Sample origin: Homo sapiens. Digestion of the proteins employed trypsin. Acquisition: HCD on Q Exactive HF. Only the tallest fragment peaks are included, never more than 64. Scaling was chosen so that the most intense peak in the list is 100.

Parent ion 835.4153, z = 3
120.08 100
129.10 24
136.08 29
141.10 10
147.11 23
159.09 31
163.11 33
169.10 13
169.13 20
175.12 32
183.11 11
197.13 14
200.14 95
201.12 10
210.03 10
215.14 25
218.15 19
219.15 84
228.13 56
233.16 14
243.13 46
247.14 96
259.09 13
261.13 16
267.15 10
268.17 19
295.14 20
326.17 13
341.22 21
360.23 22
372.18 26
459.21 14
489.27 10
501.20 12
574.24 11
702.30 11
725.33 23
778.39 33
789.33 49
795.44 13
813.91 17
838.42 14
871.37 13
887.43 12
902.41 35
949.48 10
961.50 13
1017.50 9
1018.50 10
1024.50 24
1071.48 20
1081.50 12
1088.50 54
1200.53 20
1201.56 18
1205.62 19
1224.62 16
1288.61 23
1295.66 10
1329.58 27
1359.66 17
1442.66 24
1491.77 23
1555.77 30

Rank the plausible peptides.
VFLEELM(+15.99)APVASIWLSQDM(+15.99)HR
Est. probability: 99%
Lower-ranked matches: none close

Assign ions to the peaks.
120.08 (F immonium), 141.10 (internal AP-CO), 159.09 (W immonium), 169.10 (internal AP), 169.13 (internal PV-CO), 175.12 (y1), 183.11 (internal SI-H2O), 197.13 (internal PV), 201.12 (internal SI), 215.14 (internal LE-CO), 219.15 (a2), 243.13 (internal LE), 247.14 (b2), 259.09 (internal EE), 261.13 (internal LM(+15.99)), 268.17 (internal APV), 360.23 (b3), 459.21 (y3), 489.27 (b4), 574.24 (y4), 702.30 (y5), 725.33 (y6-CH4SO), 778.39 (y13^2+), 789.33 (y6), 813.91 (y14^2+), 838.42 (y7-CH4SO), 887.43 (y15^2+), 902.41 (y7), 949.48 (b8), 1024.50 (y8-CH4SO), 1071.48 (y8-NH3), 1088.50 (y8), 1201.56 (y9), 1224.62 (y10-CH4SO), 1288.61 (y10), 1295.66 (y11-CH4SO), 1359.66 (y11), 1491.77 (y13-CH4SO), 1555.77 (y13)